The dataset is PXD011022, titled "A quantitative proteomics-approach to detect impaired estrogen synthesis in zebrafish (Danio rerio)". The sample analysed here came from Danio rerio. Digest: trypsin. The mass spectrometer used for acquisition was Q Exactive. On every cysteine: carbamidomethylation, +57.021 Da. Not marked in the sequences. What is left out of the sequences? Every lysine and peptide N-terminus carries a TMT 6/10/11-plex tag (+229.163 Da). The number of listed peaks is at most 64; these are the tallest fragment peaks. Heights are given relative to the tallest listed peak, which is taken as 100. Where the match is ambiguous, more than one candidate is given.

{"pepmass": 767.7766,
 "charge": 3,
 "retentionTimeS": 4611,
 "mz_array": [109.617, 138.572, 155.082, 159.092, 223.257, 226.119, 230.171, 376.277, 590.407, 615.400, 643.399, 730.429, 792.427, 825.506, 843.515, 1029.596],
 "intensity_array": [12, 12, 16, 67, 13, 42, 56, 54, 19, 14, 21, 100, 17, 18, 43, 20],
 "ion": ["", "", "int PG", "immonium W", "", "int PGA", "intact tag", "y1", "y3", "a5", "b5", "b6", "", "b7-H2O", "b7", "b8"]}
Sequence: GVASVSLWPGAVQTETIK (90%)
Modifications: only the fixed ones
Chemical formula: C99[13C]8H175N23[15N]2O30
Error: -2.9 ppm
Backbone bonds with an ion: 6 of 17
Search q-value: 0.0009
From protein: Dehydrogenase/reductase (SDR family) member 1 (dhrs1, Q6GQN9)
Measured neutral mass: 2300.308 Da